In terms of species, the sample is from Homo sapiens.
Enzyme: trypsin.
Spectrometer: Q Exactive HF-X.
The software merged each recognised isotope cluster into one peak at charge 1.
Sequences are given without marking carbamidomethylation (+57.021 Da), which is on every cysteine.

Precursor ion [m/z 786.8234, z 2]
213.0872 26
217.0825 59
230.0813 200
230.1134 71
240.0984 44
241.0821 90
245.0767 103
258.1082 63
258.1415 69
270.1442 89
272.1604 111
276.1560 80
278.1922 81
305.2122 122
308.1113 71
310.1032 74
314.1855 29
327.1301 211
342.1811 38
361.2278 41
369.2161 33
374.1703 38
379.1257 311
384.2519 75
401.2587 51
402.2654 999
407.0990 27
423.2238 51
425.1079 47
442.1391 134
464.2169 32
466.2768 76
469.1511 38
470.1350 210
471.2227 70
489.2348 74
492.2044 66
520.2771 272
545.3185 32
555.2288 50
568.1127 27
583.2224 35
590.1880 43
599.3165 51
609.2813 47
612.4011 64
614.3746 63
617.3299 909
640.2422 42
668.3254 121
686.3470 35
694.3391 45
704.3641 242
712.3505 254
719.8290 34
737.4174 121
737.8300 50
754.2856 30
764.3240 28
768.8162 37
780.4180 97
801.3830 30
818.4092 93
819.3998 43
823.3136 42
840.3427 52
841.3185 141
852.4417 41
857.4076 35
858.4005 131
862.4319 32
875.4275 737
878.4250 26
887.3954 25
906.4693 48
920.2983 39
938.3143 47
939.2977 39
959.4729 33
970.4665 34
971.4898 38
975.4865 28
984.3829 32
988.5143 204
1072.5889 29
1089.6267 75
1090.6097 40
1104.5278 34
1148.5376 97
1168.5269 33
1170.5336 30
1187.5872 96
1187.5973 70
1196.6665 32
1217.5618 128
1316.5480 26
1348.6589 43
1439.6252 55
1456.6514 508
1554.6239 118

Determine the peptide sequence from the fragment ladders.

Since the precursor at m/z 786.8234 has charge 2+, its neutral mass is 1571.632 Da.

y ions, from the C-terminus, starting at water plus a proton (19.018):
y2 276.1560: +257.1382 = a gap, perhaps E + K, or R + T
y3 423.2238: +147.0678 = F
y4 520.2771: +97.0533 = P
y5 617.3299: +97.0528 = P
y6 704.3641: +87.0342 = S
y7 818.4092: +114.0451 = N
y8 875.4275: +57.0183 = G
y9 988.5143: +113.0868 = L/I
y10 1148.5376: +160.0233 = C(+57.02)
From: last y ion; to: whole peptide (MH+); difference: 424.10 = a gap, left open

In the b series, reading runs from the N-terminus and begins at a proton (1.007):
b2 258.1082: +257.1009 = a gap, perhaps A + W, or C(+57.02) + P, or E + Q
b3 425.1079: +166.9997 = S(+79.97)

These singly charged ions give only part of the sequence: [257.1009]S[+79.9663]CLGNSPPF[257.1382]. Any L could be I.

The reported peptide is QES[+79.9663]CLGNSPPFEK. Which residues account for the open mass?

257.1009 = QE (calculated 257.101)
257.1382 = EK (calculated 257.138)
Its calculated mass is 1571.633 Da, and the precursor gives 1571.632.

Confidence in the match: near certain
Annotation: a2 = 230.1134; b2-H2O = 240.0984; b2-NH3 = 241.0821; b2 = 258.1082; y2-H2O = 258.1415; y2 = 276.1560; b3-H3PO4 = 327.1301; int PPF = 342.1811; int PFE = 374.1703; b3-H2O = 407.0990; y3 = 423.2238; b3 = 425.1079; int PPFE = 471.2227; y4 = 520.2771; b4-NH3 = 568.1127; y5-H2O = 599.3165; y11-H3PO4^2 = 609.2813; y5 = 617.3299; y6-H2O = 686.3470; y6 = 704.3641; precursor-H3PO4^2 = 737.8300; y7-NH3 = 801.3830; y7 = 818.4092; y8-H2O = 857.4076; y8-NH3 = 858.4005; y8 = 875.4275; b8-H2O = 938.3143; b8-NH3 = 939.2977; y9-NH3 = 971.4898; y9 = 988.5143; y10 = 1148.5376; y11-H3PO4 = 1217.5618